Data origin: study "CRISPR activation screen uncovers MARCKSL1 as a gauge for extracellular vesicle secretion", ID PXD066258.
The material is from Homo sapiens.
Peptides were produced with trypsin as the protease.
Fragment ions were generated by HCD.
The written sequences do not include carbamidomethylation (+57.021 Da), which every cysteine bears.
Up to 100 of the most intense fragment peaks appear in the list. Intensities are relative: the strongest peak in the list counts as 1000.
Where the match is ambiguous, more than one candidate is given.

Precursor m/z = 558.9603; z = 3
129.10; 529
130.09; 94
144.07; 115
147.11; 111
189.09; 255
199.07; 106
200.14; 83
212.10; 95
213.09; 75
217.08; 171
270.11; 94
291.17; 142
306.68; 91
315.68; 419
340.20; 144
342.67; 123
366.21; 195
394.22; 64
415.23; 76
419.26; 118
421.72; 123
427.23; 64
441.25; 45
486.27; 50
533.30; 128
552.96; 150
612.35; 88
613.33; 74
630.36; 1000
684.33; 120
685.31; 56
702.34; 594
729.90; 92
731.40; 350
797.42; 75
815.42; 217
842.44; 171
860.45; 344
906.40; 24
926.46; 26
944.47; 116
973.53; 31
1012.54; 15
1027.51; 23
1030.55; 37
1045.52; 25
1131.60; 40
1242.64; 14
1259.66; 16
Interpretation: DTAKQTGIETPNKSGK
How sure: 0.99
Modified residues: none
Calculated mass: 1673.8584 Da
Error: +0.4 ppm
Bond coverage: 12 of 15
Precursor neutral mass: 1673.859 Da
Stretches of unproven order: D1-T2, A3-K4, S14-G15
Fragment ions: 147.11 y1 +K, 291.17 y3 +SG, 419.26 y4 +K, 533.30 y5 +N, 630.36 y6 +P, 315.68 y6^2, 731.40 y7 +T, 366.21 y7^2, 860.45 y8 +E, 973.53 y9 +I, 1030.55 y10 +G, 1131.60 y11 +T, 1259.66 y12 +Q, 729.90 y14^2 +AK, 217.08 b2 +DT, 702.34 b7, 815.42 b8 +I, 944.47 b9 +E, 1045.52 b10 +T, 129.10 y1-H2O, 130.09 y1-NH3, 612.35 y6-H2O, 613.33 y6-NH3, 306.68 y6-H2O^2, 842.44 y8-H2O, 421.72 y8-H2O^2, 1012.54 y10-H2O, 1242.64 y12-NH3, 199.07 b2-H2O, 270.11 b3-H2O, 684.33 b7-H2O, 685.31 b7-NH3, 342.67 b7-H2O^2, 797.42 b8-H2O, 926.46 b9-H2O, 1027.51 b10-H2O, 189.09 a2, 552.96 prec-H2O^3, 200.14 internal AK, 212.10 internal PN, 340.20 internal PNK, 415.23 internal KQTG, 427.23 internal PNKS, 441.25 internal TPNK